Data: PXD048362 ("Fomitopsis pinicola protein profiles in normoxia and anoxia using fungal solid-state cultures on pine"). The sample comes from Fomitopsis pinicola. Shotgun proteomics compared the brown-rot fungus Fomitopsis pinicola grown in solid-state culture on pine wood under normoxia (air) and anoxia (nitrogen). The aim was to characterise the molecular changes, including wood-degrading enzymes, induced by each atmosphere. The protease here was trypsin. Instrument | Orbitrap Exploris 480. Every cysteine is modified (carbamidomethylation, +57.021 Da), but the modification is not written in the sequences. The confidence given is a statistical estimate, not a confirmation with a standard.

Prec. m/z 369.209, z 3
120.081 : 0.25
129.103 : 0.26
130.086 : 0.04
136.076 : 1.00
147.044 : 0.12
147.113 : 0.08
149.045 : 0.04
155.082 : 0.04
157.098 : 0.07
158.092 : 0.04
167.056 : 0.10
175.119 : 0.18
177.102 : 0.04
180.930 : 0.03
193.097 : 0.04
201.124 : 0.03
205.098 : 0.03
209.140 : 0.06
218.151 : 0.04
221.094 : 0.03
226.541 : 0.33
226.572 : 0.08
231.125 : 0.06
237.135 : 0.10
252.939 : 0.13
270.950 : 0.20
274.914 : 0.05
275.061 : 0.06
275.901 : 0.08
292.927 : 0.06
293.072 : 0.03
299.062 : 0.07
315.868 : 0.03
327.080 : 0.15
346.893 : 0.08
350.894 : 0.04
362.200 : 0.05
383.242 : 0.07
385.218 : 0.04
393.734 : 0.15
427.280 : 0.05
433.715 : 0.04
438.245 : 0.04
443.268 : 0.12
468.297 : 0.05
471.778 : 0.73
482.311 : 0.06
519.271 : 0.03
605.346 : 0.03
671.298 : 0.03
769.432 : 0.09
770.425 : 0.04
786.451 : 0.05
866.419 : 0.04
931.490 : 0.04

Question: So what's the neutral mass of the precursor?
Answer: Take the m/z, subtract 1.00728, multiply what remains by 3, and you get 1104.605 Da.

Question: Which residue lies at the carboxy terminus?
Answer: Arginine, R.

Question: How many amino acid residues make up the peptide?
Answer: The peptide has 9 residues.

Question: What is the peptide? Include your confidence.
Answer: YGVNEVLRR
Reliability: 0.95

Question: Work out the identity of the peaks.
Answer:
* 129.10 = int(GV-CO)
* 136.08 = imm. Y
* 157.10 = int(GV)
* 158.09 = y1-NH3
* 175.12 = y1
* 193.10 = a2
* 221.09 = b2
* 385.22 = y6-NH3 2+
* 393.73 = y6 2+
* 427.28 = y3-NH3
* 443.27 = y7 2+
* 471.78 = y8 2+
* 769.43 = y6-NH3
* 786.45 = y6
* 931.49 = b8

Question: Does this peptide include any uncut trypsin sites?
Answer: Missed after R8; count 1.

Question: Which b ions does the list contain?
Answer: b2 and b8.

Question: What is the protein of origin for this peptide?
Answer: Arp2/3 complex 34 kDa subunit (FOMPIDRAFT_162548, S8DLP8, Fomitopsis schrenkii), residues 65 to 73.

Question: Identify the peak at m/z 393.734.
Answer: The identity of the m/z 393.734 peak is y6 2+: the last 6 residues (NEVLRR), charge 2+.